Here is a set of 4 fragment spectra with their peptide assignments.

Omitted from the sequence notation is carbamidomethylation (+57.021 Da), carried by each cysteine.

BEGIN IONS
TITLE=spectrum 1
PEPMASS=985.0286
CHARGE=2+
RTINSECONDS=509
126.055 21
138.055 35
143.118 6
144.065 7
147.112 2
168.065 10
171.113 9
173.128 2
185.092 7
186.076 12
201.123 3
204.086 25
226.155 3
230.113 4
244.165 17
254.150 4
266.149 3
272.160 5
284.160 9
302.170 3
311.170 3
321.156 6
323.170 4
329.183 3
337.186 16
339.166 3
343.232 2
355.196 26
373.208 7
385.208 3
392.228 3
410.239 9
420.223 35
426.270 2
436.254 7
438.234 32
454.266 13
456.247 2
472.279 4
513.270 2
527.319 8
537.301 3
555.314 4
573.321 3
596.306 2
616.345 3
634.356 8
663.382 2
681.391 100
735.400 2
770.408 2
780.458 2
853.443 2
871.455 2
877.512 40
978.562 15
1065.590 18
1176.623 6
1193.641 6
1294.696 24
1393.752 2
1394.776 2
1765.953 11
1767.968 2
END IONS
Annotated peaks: 147.112 (y1); 244.165 (y2); 343.232 (y3); 527.319 (y5); 681.391 (y7); 780.458 (y8); 877.512 (y9); 978.562 (y10); 1065.590 (y11); 1193.641 (y12); 1294.696 (y13); 1393.752 (y14); 171.113 (b2); 272.160 (b3); 373.208 (b4); 472.279 (b5); 573.321 (b6); 226.155 (y2-H2O); 663.382 (y7-H2O); 1176.623 (y12-NH3); 254.150 (b3-H2O); 355.196 (b4-H2O); 454.266 (b5-H2O); 555.314 (b6-H2O); 770.408 (b8-H2O); 871.455 (b9-H2O); 143.118 (a2); 138.055 (HexNAc fragment); 144.065 (HexNAc fragment); 168.065 (HexNAc-2H2O); 186.076 (HexNAc-H2O); 204.086 (HexNAc); 1765.953 (Y0); 173.128 (internal-VT-CO); 185.092 (internal-PS); 201.123 (internal-VT); 230.113 (internal-TQ); 266.149 (internal-PSV-H2O); 284.160 (internal-PSV); 302.170 (internal-VTT); 311.170 (internal-VTQ-H2O); 329.183 (internal-VTQ); 339.166 (internal-PGPS); 385.208 (internal-STPV); 438.234 (internal-PGPSV)
What it could be:
#1 AVTTVTQSTPVPGPSVPK, carrying O-linked sugar of composition HexNAc1 (+203.079 Da) at an undetermined site, 90%
Observed mass: 1968.043 Da

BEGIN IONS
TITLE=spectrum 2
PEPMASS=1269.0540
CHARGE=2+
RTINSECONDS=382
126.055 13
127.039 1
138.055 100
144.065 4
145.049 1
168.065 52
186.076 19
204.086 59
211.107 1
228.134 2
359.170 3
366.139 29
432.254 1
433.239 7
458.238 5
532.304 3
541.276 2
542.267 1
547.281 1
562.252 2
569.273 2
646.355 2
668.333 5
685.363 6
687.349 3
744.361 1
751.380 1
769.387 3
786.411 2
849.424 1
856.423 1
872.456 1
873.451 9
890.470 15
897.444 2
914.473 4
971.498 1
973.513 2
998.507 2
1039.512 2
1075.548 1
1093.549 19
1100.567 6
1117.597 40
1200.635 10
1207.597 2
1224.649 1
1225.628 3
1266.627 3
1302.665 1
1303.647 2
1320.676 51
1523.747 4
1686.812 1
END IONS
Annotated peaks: 433.239 (y4); 532.304 (y5); 646.355 (y6); 890.470 (y8); 228.134 (b2); 685.363 (b6); 786.411 (b7); 914.473 (b8); 971.498 (b9); 872.456 (y8-H2O); 873.451 (y8-NH3); 211.107 (b2-NH3); 569.273 (b5-NH3); 668.333 (b6-NH3); 769.387 (b7-NH3); 897.444 (b8-NH3); 138.055 (HexNAc fragment); 144.065 (HexNAc fragment); 168.065 (HexNAc-2H2O); 186.076 (HexNAc-H2O); 204.086 (HexNAc); 366.139 (HexHexNAc); 1117.597 (Y0); 1320.676 (Y1); 1523.747 (Y2); 359.170 (internal-PFN); 458.238 (internal-PFNV)
What it could be:
#1 VQPFN(+1419.50)VTQGK, 90%
Calculated monoisotopic mass: 2536.0950 Da
Mass error: -0.6 ppm
Backbone bonds with an ion: 7 of 9
Observed mass: 2536.093 Da

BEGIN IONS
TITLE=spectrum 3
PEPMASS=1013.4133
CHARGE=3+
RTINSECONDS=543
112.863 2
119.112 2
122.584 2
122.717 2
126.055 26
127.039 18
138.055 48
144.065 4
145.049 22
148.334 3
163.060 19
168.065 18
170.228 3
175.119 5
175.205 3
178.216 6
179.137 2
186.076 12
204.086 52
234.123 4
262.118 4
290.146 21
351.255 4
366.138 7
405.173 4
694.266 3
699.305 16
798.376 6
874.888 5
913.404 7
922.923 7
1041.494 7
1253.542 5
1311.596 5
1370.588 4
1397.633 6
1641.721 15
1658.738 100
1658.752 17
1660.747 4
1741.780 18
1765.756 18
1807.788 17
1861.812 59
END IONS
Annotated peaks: 175.119 (y1); 290.146 (y2); 405.173 (y3); 699.305 (y5); 798.376 (y6); 913.404 (y7); 1041.494 (y8); 1397.633 (y12); 262.118 (b2); 234.123 (a2); 138.055 (HexNAc fragment); 144.065 (HexNAc fragment); 168.065 (HexNAc-2H2O); 186.076 (HexNAc-H2O); 204.086 (HexNAc); 366.138 (HexHexNAc); 1658.738 (Y0); 1861.812 (Y1)
What it could be:
#1 N(+1378.48)FSGPDKDVFFDDR at M+1, 90%
Calculated monoisotopic mass: 3036.2129 Da
Backbone bonds with an ion: 8 of 13
Observed mass: 3037.218 Da (M+1 peak)

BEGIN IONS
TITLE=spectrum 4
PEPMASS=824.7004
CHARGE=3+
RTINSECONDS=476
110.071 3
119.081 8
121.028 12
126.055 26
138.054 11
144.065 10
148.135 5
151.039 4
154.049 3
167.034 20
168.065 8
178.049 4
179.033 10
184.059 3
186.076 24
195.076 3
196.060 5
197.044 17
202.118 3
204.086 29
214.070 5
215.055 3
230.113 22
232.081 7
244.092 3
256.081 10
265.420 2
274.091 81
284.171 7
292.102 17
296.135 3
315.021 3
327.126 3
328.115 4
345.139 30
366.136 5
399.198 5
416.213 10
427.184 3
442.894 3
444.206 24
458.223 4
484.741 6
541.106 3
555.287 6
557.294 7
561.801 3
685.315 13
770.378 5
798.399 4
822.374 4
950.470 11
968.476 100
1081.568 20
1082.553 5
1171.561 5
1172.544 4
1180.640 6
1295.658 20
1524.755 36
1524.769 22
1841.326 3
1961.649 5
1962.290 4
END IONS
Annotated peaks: 284.171 (y2); 399.198 (y3); 555.287 (y5); 770.378 (y7); 968.476 (y9); 484.741 (y9^2+); 1081.568 (y10); 1180.640 (y11); 1295.658 (y12); 230.113 (b2); 345.139 (b3); 444.206 (b4); 557.294 (b5); 950.470 (y9-H2O); 327.126 (b3-H2O); 328.115 (b3-NH3); 427.184 (b4-NH3); 202.118 (a2); 416.213 (a4); 138.054 (HexNAc fragment); 144.065 (HexNAc fragment); 168.065 (HexNAc-2H2O); 186.076 (HexNAc-H2O); 204.086 (HexNAc); 274.091 (NeuAc-H2O); 292.102 (NeuAc); 366.136 (HexHexNAc); 1524.769 (Y0); 244.092 (internal-QD); 110.071 (imm. H)
What it could be:
#1 TQDVLPTSQGVDHK, carrying O-linked sugar of composition HexNAc1Hex1NeuAc2 (+947.323 Da) at an undetermined site, 90%
Observed mass: 2471.079 Da

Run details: The sample was digested using trypsin. The data come from Orbitrap Fusion Lumos.